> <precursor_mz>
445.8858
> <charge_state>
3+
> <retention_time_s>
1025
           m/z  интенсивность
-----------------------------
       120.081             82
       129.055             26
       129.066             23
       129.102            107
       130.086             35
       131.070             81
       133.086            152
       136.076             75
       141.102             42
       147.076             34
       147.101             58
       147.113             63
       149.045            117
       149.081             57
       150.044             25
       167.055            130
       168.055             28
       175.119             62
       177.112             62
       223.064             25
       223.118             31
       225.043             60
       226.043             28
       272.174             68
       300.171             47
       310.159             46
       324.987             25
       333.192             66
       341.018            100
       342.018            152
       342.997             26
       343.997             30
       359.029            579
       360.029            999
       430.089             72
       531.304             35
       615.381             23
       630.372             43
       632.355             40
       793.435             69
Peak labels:
- y1 +R, 175.12
- y4 +AWV, 531.30
- y5 +V, 630.37
- y6 +Y, 793.44
- a2, 147.08
- imm Y, 136.08
Candidates:
* SSSSGHYVAWVR 90%
Modified residues: none
Backbone bonds with an ion: 4 of 11
Protein match: Ubiquitin carboxyl-terminal hydrolase (Usp14, Q9VKZ8)
Position in protein: 417-428
Organism: Drosophila melanogaster
Neutral mass: 1334.636 Da

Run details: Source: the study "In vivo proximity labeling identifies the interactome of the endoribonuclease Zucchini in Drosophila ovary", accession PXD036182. The biological source of the sample is Drosophila melanogaster. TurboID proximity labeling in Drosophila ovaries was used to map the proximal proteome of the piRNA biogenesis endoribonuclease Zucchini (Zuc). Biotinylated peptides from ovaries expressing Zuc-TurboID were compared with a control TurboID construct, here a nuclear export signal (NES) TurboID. Recorded for this sample: material: ovary; genotype: transgenic Zucchini-TurboID; treatment: bait: Zucchini-TurboID; extract: streptavidin-enriched biotinylated peptides. Proteins were digested with trypsin. Fragment spectra were generated by HCD and measured on Orbitrap Eclipse.